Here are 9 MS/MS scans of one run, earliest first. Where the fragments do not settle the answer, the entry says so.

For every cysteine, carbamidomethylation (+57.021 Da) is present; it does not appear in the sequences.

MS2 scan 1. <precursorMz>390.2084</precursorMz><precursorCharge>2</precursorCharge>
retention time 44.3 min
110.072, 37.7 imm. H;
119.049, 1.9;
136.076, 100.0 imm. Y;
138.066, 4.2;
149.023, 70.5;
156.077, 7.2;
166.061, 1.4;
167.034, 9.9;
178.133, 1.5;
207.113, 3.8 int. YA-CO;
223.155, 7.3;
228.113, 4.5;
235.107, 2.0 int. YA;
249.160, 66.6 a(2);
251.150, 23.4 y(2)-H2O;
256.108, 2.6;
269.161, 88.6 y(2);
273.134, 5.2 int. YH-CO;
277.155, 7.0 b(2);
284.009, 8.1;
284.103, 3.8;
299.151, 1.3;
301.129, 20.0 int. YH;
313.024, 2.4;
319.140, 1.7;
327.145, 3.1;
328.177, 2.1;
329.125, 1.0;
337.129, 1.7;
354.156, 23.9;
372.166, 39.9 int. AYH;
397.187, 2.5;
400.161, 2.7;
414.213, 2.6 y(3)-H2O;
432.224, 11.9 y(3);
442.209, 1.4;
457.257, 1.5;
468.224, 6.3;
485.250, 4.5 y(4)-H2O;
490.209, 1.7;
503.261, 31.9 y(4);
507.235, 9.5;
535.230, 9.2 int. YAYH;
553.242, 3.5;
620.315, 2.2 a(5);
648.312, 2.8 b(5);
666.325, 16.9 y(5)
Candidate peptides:
1. LYAYHL (confidence 99%)

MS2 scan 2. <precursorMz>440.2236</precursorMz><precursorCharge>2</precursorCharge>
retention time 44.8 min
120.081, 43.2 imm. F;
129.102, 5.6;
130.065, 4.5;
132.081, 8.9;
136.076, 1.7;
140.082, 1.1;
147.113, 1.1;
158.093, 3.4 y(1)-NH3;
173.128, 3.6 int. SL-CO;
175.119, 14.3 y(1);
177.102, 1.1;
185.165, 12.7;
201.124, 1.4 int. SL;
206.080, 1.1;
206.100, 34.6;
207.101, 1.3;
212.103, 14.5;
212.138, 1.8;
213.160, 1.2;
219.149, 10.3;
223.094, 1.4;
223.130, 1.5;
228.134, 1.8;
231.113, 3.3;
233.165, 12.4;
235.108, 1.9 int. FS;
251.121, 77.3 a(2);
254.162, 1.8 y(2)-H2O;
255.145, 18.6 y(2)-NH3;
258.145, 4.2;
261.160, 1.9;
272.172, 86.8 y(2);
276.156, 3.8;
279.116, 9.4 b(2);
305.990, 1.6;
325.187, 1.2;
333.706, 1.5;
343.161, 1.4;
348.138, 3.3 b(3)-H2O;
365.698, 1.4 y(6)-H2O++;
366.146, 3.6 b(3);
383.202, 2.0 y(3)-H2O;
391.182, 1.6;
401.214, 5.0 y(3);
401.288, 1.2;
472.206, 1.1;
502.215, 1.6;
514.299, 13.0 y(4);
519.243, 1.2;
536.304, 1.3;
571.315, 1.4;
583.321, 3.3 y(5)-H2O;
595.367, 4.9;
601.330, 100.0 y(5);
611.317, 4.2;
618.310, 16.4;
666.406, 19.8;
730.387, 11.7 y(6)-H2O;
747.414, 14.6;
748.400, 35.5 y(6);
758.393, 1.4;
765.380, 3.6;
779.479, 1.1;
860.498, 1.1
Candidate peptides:
1. MFSLEPR (confidence 99%)

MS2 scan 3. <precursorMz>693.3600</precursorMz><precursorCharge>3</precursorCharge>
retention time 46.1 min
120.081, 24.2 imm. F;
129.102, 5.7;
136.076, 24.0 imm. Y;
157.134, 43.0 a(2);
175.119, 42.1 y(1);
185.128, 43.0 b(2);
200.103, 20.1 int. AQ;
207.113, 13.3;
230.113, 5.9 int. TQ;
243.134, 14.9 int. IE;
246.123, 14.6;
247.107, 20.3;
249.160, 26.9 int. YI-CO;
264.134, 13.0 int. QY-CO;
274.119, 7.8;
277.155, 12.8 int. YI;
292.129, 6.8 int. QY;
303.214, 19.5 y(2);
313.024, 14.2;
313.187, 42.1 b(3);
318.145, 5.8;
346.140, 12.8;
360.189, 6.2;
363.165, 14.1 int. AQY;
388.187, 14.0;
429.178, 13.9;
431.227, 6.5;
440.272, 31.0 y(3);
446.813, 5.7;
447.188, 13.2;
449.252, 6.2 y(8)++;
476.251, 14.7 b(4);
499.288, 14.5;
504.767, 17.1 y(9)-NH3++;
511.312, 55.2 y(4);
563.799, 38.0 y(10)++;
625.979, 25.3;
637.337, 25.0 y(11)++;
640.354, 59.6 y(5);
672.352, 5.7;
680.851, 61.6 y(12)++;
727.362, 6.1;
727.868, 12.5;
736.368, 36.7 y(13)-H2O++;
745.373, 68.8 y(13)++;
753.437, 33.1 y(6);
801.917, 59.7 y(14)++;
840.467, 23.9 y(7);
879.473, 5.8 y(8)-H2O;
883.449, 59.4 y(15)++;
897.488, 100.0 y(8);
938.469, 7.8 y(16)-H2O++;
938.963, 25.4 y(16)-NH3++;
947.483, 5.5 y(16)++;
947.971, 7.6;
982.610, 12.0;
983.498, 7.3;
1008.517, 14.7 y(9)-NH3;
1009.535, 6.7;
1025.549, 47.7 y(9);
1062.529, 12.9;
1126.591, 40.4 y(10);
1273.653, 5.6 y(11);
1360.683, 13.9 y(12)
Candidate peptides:
1. LAQYIESFTQGSIEAHKR (confidence 99%)

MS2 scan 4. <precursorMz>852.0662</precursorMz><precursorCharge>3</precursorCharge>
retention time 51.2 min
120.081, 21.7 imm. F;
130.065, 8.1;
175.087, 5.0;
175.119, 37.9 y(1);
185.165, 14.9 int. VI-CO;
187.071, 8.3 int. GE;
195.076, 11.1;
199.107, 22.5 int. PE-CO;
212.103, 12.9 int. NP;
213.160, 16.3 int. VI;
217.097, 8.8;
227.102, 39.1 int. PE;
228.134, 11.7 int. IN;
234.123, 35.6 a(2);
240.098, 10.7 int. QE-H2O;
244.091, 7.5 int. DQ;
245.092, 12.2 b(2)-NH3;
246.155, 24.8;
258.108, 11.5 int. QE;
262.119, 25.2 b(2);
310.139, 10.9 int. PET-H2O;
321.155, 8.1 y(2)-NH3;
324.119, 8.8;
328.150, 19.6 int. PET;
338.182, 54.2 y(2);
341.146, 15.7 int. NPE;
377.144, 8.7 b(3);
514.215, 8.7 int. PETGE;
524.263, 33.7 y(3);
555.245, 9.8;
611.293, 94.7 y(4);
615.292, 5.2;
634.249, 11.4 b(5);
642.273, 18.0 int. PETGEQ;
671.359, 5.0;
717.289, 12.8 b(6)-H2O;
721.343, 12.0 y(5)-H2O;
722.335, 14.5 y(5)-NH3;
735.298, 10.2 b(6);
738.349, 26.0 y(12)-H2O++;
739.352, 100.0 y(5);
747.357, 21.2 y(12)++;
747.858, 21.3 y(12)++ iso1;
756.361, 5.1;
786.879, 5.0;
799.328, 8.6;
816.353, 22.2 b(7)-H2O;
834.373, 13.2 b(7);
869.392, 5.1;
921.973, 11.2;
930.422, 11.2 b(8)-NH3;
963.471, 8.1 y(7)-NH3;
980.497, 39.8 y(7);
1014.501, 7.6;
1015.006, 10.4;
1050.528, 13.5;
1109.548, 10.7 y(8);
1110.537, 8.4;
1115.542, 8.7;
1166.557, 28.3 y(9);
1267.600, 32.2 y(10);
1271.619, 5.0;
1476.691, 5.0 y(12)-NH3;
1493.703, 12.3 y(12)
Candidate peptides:
1. NFDQETVINPETGEQIQSWYR (confidence 99%)

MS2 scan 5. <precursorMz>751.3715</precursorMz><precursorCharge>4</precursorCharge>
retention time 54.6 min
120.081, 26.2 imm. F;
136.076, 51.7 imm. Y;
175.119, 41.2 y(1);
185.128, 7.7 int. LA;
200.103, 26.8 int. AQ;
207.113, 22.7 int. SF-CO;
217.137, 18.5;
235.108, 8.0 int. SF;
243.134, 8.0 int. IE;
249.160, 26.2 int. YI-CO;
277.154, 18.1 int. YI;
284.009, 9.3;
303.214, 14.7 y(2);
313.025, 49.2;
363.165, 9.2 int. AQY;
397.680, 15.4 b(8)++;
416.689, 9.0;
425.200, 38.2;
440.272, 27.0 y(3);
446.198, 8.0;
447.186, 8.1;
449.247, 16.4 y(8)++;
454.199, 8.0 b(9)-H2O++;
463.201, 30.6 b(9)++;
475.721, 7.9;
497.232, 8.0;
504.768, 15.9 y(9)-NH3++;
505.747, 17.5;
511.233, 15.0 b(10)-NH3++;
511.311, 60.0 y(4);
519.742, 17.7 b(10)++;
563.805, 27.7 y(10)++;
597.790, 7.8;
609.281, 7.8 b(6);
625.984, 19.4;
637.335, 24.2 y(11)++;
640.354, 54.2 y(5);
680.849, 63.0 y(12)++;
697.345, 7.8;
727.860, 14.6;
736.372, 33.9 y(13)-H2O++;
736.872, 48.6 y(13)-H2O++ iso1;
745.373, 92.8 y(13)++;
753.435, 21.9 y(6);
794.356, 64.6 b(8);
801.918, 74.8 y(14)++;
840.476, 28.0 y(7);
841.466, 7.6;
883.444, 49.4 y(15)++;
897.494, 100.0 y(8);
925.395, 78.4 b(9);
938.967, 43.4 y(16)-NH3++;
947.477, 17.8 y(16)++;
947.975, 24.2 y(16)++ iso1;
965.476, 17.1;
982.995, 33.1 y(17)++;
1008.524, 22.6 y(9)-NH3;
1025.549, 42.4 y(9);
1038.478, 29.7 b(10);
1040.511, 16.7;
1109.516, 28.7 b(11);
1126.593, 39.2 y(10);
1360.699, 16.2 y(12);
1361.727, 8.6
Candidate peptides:
1. AANSHQGQMLAQYIESFTQGSIEAHKR (confidence 99%)

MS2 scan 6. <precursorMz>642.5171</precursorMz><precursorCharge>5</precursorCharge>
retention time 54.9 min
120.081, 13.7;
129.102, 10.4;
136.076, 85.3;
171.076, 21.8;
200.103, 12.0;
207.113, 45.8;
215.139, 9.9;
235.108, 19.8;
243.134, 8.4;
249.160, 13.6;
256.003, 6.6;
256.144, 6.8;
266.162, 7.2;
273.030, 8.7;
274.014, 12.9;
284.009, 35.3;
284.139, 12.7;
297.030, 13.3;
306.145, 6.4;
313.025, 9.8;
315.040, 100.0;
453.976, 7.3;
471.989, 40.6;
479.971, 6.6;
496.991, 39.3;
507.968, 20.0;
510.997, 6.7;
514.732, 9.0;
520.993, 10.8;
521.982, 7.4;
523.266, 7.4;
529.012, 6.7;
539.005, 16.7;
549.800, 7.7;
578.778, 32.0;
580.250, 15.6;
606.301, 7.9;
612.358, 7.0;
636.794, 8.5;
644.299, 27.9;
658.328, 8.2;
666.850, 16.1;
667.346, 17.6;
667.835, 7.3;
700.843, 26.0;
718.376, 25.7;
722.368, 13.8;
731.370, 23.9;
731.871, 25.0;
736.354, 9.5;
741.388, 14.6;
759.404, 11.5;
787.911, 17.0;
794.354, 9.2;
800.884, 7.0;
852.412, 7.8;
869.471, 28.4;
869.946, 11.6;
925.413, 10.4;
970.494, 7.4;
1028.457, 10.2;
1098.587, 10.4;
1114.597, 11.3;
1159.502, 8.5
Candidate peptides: unknown

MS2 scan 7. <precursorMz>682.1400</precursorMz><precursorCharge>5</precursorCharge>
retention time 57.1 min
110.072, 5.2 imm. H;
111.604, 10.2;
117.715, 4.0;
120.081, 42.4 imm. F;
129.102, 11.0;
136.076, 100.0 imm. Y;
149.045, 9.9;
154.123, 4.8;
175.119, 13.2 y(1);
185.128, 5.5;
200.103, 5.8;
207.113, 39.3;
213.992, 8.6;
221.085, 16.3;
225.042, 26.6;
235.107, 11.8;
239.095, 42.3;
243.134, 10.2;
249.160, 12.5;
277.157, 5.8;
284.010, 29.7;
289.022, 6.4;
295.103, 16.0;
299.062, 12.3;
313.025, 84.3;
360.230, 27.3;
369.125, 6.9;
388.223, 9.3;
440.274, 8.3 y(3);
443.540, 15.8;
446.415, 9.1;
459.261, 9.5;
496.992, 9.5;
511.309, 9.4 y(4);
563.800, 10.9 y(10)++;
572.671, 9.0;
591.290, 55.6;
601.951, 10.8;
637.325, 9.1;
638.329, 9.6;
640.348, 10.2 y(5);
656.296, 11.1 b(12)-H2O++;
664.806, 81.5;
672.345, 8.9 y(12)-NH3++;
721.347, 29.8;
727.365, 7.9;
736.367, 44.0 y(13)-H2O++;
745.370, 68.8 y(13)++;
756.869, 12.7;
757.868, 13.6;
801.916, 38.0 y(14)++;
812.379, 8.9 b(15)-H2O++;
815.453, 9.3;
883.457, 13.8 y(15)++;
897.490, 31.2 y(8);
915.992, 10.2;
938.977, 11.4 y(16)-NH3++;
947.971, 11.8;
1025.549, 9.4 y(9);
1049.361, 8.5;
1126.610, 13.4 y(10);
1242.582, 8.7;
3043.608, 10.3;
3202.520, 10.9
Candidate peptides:
1. (+42.01)-KAYAANSHQGQMLAQYIESFTQGSIEAHKR (confidence 90%)

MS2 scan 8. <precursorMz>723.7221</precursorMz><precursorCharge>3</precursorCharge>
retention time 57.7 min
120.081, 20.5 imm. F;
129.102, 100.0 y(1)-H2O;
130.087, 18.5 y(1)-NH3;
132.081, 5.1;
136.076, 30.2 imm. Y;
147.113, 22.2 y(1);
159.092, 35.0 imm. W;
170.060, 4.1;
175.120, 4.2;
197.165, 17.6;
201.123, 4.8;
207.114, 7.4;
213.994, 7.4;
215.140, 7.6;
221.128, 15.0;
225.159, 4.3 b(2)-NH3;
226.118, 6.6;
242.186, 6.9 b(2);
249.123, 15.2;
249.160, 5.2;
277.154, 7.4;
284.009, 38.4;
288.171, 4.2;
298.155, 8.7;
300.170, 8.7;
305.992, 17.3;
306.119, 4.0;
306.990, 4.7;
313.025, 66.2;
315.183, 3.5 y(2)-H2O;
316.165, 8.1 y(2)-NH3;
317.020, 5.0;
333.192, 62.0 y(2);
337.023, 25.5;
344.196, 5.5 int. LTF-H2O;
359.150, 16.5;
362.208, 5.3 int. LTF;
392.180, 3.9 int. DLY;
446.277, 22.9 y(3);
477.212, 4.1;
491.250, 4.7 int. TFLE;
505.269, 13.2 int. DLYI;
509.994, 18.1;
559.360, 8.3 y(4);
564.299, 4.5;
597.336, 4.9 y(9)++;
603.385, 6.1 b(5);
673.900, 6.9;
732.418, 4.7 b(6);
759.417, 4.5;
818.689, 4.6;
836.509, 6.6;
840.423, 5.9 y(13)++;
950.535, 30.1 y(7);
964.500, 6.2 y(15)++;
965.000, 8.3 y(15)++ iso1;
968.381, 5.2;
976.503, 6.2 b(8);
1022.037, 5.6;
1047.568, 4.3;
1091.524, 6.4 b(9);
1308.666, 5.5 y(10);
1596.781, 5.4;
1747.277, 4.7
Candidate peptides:
1. KLTFLEEDDKDLYILWK (confidence 99%)

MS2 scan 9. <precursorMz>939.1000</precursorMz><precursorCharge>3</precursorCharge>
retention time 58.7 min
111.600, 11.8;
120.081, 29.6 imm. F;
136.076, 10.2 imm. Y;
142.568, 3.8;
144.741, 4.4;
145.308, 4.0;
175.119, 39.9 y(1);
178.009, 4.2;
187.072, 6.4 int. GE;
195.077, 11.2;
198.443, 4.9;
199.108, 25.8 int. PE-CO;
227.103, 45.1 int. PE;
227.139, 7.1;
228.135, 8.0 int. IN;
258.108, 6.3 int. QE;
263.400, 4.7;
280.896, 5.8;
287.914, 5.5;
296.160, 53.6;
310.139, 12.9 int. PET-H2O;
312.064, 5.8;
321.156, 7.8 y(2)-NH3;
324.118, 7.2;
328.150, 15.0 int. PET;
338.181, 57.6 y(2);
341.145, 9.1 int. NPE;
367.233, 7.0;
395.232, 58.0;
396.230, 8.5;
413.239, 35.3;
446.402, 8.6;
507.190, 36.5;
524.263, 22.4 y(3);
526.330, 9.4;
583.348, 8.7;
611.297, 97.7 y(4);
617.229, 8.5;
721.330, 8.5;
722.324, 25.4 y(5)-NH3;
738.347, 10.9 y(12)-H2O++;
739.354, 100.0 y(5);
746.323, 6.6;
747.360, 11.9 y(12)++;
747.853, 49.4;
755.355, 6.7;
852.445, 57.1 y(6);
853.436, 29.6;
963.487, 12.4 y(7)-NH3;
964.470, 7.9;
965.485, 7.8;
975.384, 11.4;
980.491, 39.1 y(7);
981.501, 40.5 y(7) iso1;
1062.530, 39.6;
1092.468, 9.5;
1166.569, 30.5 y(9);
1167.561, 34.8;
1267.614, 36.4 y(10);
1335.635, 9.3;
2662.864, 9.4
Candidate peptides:
1. (+43.01)-AFNFDQETVINPETGEQIQSWYR (confidence 90%)

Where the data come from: The origin of the sample is Homo sapiens. Fragmentation mode: HCD.